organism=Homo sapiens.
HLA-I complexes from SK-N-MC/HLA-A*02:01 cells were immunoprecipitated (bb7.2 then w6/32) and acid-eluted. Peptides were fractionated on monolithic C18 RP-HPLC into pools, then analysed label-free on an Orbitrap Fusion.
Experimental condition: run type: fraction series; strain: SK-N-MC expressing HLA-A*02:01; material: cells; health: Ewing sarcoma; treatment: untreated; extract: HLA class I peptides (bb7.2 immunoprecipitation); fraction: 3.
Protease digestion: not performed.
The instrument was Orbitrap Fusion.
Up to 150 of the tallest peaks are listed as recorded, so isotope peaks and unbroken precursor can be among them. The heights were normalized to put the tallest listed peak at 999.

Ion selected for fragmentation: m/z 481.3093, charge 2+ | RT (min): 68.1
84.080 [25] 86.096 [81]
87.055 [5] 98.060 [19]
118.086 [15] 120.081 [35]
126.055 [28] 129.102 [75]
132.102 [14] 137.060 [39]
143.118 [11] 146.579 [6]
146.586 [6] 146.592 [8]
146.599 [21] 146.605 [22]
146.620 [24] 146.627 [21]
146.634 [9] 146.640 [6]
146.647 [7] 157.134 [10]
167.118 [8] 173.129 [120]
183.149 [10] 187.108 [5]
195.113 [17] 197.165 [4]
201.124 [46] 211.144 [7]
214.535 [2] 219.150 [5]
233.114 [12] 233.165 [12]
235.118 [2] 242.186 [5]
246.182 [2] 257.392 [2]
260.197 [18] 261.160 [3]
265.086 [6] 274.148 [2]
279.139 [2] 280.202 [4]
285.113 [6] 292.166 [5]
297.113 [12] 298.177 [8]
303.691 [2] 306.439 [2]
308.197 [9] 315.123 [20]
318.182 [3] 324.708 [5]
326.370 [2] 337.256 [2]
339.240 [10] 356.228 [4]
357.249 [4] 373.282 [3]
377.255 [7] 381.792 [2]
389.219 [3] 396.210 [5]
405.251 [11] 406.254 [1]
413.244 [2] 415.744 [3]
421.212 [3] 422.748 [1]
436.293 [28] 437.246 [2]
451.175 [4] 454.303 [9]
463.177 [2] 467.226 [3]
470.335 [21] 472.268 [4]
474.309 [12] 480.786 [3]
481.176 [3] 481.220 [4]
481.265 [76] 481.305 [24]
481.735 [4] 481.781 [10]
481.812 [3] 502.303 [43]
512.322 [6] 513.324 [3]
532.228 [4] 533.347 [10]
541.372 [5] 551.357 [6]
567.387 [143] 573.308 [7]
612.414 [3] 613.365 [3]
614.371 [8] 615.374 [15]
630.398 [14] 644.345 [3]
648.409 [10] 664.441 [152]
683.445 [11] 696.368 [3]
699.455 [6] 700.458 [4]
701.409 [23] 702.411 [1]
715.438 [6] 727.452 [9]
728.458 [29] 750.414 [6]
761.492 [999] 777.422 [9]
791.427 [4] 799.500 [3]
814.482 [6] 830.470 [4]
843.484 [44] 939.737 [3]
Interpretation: SLPPPPLKL, confident, 99%
Mods: none
Calculated monoisotopic mass: 960.6008 Da
Precursor error: +3.4 ppm
Intensity explained: 67%
Bond coverage: 7 of 8
Neutral mass: 960.604 Da
Stretches of unproven order: S1-L2
Identified fragments:
imm. K-NH3: 84.08
imm. L/I: 86.10
y1: 132.10
int PP-CO: 167.12
a2: 173.13
int LP-CO: 183.15
int PP: 195.11
b2: 201.12
int LP: 211.14
y2-H2O: 242.19
y2: 260.20
int PPP: 292.17
b3: 298.18
int LPP: 308.20
int PLK: 339.24
y3: 373.28
int PPPP: 389.22
int LPPP: 405.25
int LPPP isotope: 406.25
int PPLK: 436.29
y4: 470.34
precursor(2+): 481.31
int PPPPL: 502.30
int PPPLK: 533.35
y5: 567.39
int PPPPLK: 630.40
y6: 664.44
y7: 761.49